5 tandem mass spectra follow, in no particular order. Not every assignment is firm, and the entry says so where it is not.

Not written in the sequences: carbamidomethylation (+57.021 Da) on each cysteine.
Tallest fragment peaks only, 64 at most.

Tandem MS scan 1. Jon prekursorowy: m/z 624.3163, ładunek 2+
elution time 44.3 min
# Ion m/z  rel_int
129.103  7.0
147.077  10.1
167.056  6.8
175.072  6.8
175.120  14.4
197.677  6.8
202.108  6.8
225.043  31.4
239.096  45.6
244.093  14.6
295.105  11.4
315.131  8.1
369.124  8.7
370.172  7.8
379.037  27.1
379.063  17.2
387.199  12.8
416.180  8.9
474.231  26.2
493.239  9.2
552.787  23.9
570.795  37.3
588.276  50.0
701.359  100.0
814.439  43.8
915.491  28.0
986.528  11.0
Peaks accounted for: y1 = 175.120 | y3 = 387.199 | y4 = 474.231 | y5 = 588.276 | y6 = 701.359 | y7 = 814.439 | y8 = 915.491 | y9 = 986.528 | b2 = 175.072 | y3-NH3 = 370.172 | b3-H2O = 244.093 | b4-H2O = 315.131 | b5-H2O = 416.180 | a2 = 147.077
Top hit: SSSATLLNSPDR [near certain, 99%]

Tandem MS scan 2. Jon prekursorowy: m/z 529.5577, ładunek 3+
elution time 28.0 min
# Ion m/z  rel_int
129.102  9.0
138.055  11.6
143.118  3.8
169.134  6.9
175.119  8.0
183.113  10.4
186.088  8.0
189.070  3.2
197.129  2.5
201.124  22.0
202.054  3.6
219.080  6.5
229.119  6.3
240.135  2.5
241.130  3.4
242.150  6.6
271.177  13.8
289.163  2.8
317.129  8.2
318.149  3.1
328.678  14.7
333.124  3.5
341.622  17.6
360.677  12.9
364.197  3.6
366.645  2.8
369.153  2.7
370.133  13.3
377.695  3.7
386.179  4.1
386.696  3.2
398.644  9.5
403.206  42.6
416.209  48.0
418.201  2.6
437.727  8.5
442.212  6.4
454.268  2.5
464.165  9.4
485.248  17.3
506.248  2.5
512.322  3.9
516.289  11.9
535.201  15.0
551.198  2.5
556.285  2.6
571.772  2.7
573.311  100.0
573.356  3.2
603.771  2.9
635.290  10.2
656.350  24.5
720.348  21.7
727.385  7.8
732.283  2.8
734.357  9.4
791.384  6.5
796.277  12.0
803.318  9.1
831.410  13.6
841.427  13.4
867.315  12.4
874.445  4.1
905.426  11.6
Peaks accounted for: y1 = 175.119 | y2 = 289.163 | y3 = 403.206 | y4 = 516.289 | y5 = 573.311 | y6 = 720.348 | y6^2 = 360.677 | y7 = 791.384 | y9 = 905.426 | b2 = 189.070 | b3 = 317.129 | b5 = 551.198 | b8 = 796.277 | b9 = 867.315 | y3-NH3 = 386.179 | y5-NH3 = 556.285 | y6-CH4SO = 656.350 | y6-CH4SO^2 = 328.678 | y7-CH4SO = 727.385 | y9-CH4SO = 841.427 | int GGA = 186.088 | int M[+15.9949]GI = 318.149 | int GGAM[+15.9949] = 333.124
Top hit: MGQM[+31.9898]AMGGAM[+15.9949]GINNR [toss-up, 60%]; else MGQMAM[+31.9898]GGAM[+15.9949]GINNR [long shot, 25%]

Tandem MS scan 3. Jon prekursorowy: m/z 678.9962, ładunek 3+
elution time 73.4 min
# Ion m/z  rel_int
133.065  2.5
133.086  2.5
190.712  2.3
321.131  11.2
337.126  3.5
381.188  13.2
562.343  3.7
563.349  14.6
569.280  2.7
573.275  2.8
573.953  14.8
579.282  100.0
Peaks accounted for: none made
Top hit: not identified

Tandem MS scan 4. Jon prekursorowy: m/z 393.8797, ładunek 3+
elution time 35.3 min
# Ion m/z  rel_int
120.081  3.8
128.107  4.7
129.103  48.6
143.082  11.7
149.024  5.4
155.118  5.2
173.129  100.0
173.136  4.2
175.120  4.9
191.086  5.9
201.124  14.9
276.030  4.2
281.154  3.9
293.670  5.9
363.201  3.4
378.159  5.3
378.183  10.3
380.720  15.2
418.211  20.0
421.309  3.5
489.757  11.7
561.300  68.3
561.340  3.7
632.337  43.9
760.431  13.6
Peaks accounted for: y1 = 175.120 | y3 = 363.201 | y5 = 561.300 | y5^2 = 281.154 | y6 = 632.337 | y7 = 760.431 | y7^2 = 380.720 | y9^2 = 489.757 | b2 = 201.124 | a2 = 173.129 | int SMKA = 418.211
Top hit: SISMKAPTTSR via the M+1 peak [near certain, 99%]

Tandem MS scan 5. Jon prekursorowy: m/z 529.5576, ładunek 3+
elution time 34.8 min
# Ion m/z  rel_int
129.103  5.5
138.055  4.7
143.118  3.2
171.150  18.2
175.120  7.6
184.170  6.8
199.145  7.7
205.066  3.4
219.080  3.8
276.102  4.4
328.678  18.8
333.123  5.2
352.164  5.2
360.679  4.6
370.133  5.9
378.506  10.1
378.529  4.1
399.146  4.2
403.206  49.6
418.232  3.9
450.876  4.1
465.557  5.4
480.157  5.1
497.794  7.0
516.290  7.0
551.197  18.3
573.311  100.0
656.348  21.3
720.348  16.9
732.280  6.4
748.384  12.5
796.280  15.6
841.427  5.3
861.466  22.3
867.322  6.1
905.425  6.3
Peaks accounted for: y1 = 175.120 | y3 = 403.206 | y4 = 516.290 | y5 = 573.311 | y6 = 720.348 | y6^2 = 360.679 | y9 = 905.425 | b4 = 480.157 | b5 = 551.197 | b8 = 796.280 | b9 = 867.322 | y6-CH4SO = 656.348 | y6-CH4SO^2 = 328.678 | y6-NH3^2 = 352.164 | y9-CH4SO = 841.427 | int M[+15.9949]G = 205.066 | int AM[+15.9949] = 219.080 | int GAM[+15.9949] = 276.102 | int GGAM[+15.9949] = 333.123
Top hit: M[+31.9898]GQMAMGGAM[+15.9949]GINNR [likely, 65%]; else MGQM[+31.9898]AMGGAM[+15.9949]GINNR [long shot, 20%]

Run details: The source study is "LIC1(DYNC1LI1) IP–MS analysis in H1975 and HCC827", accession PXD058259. The sample analysed here came from Homo sapiens. Conditions of this sample: strain: NCI-H1975; material: cell lysate immunoprecipitate; extract: anti-V5 immunoprecipitation, in-gel digest. The proteins underwent trypsin digestion. The method of fragmentation was HCD.